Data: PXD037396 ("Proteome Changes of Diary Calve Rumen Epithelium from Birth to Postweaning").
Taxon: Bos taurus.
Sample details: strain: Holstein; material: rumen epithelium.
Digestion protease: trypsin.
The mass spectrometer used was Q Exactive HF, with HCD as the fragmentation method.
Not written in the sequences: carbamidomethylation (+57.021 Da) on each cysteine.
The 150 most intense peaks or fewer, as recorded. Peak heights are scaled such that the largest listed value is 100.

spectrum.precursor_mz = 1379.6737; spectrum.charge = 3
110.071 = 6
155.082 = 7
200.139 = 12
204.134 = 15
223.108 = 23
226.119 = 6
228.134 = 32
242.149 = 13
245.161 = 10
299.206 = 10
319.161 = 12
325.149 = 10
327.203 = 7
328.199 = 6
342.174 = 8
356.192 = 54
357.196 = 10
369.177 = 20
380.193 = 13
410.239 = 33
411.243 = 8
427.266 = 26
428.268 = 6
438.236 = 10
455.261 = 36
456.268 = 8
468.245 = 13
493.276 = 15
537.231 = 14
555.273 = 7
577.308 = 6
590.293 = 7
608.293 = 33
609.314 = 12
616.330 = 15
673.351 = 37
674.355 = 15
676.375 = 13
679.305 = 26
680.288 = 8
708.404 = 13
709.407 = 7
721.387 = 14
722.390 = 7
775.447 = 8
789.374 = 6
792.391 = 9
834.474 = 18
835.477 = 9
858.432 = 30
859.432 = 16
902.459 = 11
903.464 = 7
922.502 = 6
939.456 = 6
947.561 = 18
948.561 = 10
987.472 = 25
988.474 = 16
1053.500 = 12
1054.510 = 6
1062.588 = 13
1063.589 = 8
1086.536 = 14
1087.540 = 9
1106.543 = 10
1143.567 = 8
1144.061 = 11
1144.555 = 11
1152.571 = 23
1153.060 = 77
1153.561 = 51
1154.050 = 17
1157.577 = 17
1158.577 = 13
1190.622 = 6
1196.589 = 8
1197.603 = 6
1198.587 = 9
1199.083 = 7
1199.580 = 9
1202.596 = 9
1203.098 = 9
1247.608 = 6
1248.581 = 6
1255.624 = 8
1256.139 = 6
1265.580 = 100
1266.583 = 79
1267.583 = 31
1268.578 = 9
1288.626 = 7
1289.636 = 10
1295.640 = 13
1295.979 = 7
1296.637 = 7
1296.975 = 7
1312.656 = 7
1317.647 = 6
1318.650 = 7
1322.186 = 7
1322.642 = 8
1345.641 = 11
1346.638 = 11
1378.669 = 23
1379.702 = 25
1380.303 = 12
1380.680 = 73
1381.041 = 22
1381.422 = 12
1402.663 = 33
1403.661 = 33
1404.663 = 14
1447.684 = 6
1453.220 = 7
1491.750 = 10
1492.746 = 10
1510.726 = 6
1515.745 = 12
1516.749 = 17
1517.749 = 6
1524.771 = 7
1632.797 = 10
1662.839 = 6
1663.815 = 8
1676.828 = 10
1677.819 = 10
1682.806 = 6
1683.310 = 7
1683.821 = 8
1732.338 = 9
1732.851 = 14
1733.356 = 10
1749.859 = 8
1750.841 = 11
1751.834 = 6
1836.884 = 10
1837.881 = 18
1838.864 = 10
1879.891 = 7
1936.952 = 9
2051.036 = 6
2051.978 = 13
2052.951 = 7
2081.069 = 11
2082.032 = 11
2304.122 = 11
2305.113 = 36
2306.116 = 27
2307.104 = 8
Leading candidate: SYPGPQLDILIDQGKEDEFLSDGQLLPDNFIAACTEK
Est. probability: 0.90
Molecular formula: C183H282N44O63S; Calculated monoisotopic mass: 4135.9936 Da; Error: +1.4 ppm; Share of listed intensity explained: 18%; Cleavages seen: 8 of 36; From protein: S-formylglutathione hydrolase (ESD, Q08E20)
Assignments: 223.11 (a2), 537.23 (y4), 679.31 (y6), 792.39 (y7), 939.46 (y8), 987.47 (y18-H2O^2), 1053.50 (y9), 1054.51 (y9+i), 1265.58 (y11), 1266.58 (y11+i), 1267.58 (y11+2i), 1268.58 (y11+3i), 1295.64 (b12-NH3), 1296.64 (b12-NH3+i), 1491.75 (y13), 1492.75 (y13+i), 1676.83 (y15), 1677.82 (y15+i)
Probably co-isolated: GGIQVPGVDVSSFLGGMAVEGQGPSLDGK [z=2] - 204.13 (y2), 228.13 (b3), 319.16 (y3), 356.19 (b4), 455.26 (b5), 616.33 (y6), 673.35 (y7), 708.40 (b8), 858.43 (y9), 922.50 (b10), 1086.54 (y11), 1157.58 (y12), 1345.64 (y14), 1402.66 (y15), 1515.75 (y16), 1836.88 (y19), 2304.12 (y24)